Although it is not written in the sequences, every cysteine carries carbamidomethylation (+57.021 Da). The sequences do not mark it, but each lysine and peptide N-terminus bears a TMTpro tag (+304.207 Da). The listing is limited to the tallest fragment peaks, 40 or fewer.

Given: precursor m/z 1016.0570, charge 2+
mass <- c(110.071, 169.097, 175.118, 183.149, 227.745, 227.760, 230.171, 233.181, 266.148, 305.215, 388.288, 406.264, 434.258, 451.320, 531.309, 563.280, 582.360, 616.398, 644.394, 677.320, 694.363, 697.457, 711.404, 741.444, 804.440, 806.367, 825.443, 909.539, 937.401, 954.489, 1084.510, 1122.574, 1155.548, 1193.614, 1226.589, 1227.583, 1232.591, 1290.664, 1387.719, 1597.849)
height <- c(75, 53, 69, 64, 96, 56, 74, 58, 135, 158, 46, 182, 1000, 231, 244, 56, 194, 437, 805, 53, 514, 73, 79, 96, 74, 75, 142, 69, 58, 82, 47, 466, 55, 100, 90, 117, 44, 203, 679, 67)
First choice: EPLPPAPAENEMK
Match probability: 0.99
Mods: only the fixed ones
Calculated mass: 2030.1004 Da
Protein's organism: Homo sapiens
Order not fixed by the main ion series: P7-A8
Fragment assignments: internal-PA (169.097), internal-PPA (266.148), cleaved tag (305.215), a1 (406.264), b1 (434.258), y1 (451.320), b2 (531.309), internal-PPAPAE (563.280), y2 (582.360), a3 (616.398), b3 (644.394), y10++ (694.363), y3 (711.404), b4 (741.444), y4 (825.443), b6 (909.539), y5 (954.489), y7 (1122.574), y8 (1193.614), y9 (1290.664), y10 (1387.719), y12 (1597.849)

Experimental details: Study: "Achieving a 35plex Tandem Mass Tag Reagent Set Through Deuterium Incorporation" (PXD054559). The analysed material came from Homo sapiens. Cell lysis in 8 M urea/EPPS, reduction (TCEP), alkylation (iodoacetamide), chloroform-methanol precipitation, Lys-C/trypsin digestion, TMTpro/TMTproD labelling with bridge channel, pooling, Sep-Pak desalting; Orbitrap Exploris 480 / Eclipse LC-MS/MS. The sample: material: cells. The proteins underwent trypsin digestion. For these spectra the fragmentation method was HCD.